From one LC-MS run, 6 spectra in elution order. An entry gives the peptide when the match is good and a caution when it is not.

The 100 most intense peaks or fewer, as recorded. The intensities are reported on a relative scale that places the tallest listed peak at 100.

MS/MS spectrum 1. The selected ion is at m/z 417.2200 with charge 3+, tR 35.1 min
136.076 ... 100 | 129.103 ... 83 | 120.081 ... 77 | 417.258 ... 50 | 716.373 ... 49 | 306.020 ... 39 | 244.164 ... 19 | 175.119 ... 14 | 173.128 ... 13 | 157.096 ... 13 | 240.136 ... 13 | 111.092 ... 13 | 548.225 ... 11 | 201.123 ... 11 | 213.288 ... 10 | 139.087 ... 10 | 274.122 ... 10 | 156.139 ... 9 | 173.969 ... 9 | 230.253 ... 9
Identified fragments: -
Best match: unassigned

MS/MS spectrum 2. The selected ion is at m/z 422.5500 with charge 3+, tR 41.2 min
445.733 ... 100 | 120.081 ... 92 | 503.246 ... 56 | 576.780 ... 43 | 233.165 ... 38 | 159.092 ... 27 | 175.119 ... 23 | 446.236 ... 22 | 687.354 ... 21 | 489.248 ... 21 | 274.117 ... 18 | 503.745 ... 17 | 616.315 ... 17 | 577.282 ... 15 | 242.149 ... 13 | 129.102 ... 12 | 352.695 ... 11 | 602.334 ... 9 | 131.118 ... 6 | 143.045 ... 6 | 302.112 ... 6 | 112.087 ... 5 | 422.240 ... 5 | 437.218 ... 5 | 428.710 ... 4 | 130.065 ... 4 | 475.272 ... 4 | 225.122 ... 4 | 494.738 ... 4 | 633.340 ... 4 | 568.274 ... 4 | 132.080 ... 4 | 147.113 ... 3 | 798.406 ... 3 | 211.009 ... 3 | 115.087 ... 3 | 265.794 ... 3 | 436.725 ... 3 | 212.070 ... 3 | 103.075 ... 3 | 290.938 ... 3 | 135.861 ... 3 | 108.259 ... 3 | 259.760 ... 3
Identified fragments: imm R-NH3 (112.087), imm F (120.081), imm W (159.092), y1 (175.119), a2 (233.165), internal DW-CO (274.117), internal DW (302.112), y6++ (352.695), y7-H2O++ (436.725), y7-NH3++ (437.218), y7++ (445.733), y7++ 13C (446.236), y8-NH3++ (494.738), y8++ (503.246), y8++ 13C (503.745), y9-NH3++ (568.274), y9++ (576.780), y9++ 13C (577.282), y5-NH3 (616.315), y5 (633.340), y6-NH3 (687.354)
Best match: LFDWANTSRR [very likely, 95%]

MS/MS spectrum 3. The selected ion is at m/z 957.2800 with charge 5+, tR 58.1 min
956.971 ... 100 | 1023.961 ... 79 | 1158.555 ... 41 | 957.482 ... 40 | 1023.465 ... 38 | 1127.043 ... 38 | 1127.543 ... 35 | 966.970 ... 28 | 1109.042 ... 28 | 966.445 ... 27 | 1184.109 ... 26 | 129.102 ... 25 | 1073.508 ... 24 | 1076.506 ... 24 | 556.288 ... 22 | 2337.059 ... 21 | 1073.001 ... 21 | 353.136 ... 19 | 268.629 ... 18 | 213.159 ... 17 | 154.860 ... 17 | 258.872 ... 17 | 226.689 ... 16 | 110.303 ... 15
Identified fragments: -
Best match: no reliable match

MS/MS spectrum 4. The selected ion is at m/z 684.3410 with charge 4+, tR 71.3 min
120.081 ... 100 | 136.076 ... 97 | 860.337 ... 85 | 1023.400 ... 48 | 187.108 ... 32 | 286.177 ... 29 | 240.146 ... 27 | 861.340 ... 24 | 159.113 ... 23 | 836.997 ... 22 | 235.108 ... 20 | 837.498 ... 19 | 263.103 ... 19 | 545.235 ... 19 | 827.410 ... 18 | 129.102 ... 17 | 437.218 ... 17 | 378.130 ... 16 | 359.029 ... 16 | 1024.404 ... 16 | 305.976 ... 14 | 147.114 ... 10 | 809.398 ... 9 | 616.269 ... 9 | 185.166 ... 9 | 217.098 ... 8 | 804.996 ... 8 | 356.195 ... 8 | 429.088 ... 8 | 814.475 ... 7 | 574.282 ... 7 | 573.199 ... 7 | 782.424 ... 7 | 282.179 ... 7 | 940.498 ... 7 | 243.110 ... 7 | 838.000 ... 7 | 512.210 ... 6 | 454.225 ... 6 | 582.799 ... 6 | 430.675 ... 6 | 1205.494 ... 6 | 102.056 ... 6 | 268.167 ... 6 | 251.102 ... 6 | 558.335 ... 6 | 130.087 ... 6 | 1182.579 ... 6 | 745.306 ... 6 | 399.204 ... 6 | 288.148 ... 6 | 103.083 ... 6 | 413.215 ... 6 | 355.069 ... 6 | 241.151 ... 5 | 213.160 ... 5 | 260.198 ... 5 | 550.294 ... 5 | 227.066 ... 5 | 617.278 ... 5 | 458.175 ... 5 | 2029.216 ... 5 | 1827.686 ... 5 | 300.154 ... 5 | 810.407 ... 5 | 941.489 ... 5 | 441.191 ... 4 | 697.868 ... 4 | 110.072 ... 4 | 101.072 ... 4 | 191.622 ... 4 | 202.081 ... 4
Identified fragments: -
Best match: unknown

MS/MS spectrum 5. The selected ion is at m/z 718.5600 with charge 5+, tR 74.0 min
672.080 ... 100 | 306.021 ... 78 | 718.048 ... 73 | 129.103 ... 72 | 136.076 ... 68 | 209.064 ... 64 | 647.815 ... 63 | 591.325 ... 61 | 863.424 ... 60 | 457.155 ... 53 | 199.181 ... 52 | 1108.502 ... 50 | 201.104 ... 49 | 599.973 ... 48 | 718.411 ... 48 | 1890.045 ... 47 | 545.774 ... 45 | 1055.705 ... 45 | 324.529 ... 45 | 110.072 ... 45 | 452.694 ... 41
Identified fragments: -
Best match: unassigned

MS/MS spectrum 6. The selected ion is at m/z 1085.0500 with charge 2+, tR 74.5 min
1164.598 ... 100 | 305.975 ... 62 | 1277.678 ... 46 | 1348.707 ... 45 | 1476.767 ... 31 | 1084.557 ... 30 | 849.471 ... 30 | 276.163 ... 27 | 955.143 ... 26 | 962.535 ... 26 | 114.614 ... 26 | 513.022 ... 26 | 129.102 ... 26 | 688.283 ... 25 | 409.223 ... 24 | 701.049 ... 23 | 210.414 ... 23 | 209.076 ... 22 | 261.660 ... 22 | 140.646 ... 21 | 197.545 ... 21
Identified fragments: y3 (409.223), y7 (849.471), y8 (962.535), y10 (1164.598), y11 (1277.678), y12 (1348.707), y13 (1476.767)
Best match: NSQSYIQAISDLNNLVFSR [very likely, 90%]
Source protein: Cytochrome P450 4A11 (CYP4A11, Q02928)
Protein positions: 213-231
Organism: Homo sapiens

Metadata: This one is from Homo sapiens. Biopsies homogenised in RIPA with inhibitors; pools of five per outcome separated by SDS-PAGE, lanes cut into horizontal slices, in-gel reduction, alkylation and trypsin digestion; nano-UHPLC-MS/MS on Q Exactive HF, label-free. Sample conditions: run type: fraction series; material: kidney cortex biopsy, pooled; fraction: gel slice 11. Protein cleavage by trypsin. The instrument in this experiment was Q Exactive HF.